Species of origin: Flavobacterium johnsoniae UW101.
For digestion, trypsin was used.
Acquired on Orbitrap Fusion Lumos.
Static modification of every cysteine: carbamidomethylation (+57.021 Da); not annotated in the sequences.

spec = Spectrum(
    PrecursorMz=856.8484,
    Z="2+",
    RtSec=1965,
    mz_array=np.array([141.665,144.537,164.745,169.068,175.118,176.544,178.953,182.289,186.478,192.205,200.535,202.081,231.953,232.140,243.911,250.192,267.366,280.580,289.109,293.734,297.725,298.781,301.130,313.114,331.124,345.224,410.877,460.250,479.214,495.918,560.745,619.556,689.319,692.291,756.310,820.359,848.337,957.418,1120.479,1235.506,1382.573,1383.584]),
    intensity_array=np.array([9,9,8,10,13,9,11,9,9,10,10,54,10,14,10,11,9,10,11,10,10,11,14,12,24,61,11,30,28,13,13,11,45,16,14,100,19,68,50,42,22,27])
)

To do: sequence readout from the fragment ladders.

Precursor record: m/z 856.8484 | charge 2+ | neutral mass 1711.682 Da.

y ladder, read from the C-terminal end, beginning with water plus a proton (19.018):
y1 175.118: +156.100 = R
y2 232.140: +57.022 = G
y3 345.224: +113.084 = L/I
y4 460.250: +115.026 = D
y6 689.319: +229.069 = a mass that would fit D + N
y7 820.359: +131.040 = M
y8 957.418: +137.059 = H
y9 1120.479: +163.061 = Y
y10 1235.506: +115.027 = D
y11 1382.573: +147.067 = F
Going from the last y ion to the whole peptide (MH+): 330.12 = a gap, not read here

b ladder as read from the N-terminus, with a proton (1.007) as the base:
b2 202.081: +201.074 = a mass that would fit N + S
b3 331.124: +129.043 = E

These steps get as far as [201.074]EFDYHM[229.069]DLGR, leaving the gaps open. Any L could be I.

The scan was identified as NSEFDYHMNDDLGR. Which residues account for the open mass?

201.074: NS, 201.075 by calculation
229.069: ND, 229.070 by calculation
Its calculated mass is 1711.690 Da, and the precursor gives 1711.682.

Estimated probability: 99%
Fragment annotation:
- y1, 175.118
- y2, 232.140
- y3, 345.224
- y4, 460.250
- y6, 689.319
- y7, 820.359
- y8, 957.418
- y8^2, 479.214
- y9, 1120.479
- y9^2, 560.745
- y10, 1235.506
- y11, 1382.573
- y12^2, 756.310
- b2, 202.081
- b3, 331.124
- b3-H2O, 313.114
- prec-NH3^2, 848.337
- internal YH, 301.130
- y11+i, 1383.584